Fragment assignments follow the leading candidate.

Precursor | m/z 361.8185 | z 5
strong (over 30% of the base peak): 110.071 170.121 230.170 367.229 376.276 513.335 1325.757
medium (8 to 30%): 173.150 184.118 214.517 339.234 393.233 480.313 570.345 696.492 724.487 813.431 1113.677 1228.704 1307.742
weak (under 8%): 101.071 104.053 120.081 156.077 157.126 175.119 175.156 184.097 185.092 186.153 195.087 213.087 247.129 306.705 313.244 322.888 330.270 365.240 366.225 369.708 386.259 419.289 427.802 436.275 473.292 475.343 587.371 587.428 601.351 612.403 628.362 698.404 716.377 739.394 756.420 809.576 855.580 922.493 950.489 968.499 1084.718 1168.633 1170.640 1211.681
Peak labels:
376.28 y1+ +K[TMT6plex]
513.34 y2+ +H
628.36 y3+ +D
756.42 y4+ +Q
1113.68 y5+ +K[TMT6plex]
1228.70 y6+ +D
1325.76 y7+ +P
367.23 b1+ +[TMT6plex]-H
184.12 b1++
480.31 b2+ +L
739.39 y4-NH3+
369.71 y4-H2O++
1211.68 y6-NH3+
1307.74 y7-H2O+
339.23 a1+
185.09 int. PD-CO
213.09 int. PD
473.29 int. DK[TMT6plex]
570.35 int. PDK[TMT6plex]
601.35 int. DK[TMT6plex]Q
698.40 int. PDK[TMT6plex]Q
716.38 int. DK[TMT6plex]QD
813.43 int. PDK[TMT6plex]QD
950.49 int. PDK[TMT6plex]QDH
101.07 imm(Q)
110.07 imm(H)
230.17 cleaved tag
Candidates:
1) [TMT6plex]-HLPDK[TMT6plex]QDHK[TMT6plex] [0.99]
Mods: a TMT 6/10/11-plex tag on the N-terminus, a TMT 6/10/11-plex tag on K5 and a TMT 6/10/11-plex tag on K9 | Theoretical neutral mass: 1804.0564 Da | Precursor mass error: -0.2 ppm | Matched intensity: 71% | Bonds covered: 8 of 8 | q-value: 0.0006 | Protein: Leupaxin (LPXN, O60711) | Protein's organism: Homo sapiens | Measured neutral mass: 1804.056 Da

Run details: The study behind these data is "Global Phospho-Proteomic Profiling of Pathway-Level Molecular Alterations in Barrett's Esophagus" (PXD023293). This sample is of Homo sapiens origin. Experimental condition: material: esophageal biopsy; multiplexed: Barrett's esophagus, paired adjacent normal and non-Barrett's control biopsies. The peptides come from proteins digested with trypsin. Analysis was carried out on Q Exactive HF-X. The software merged each recognised isotope cluster into one peak at charge 1.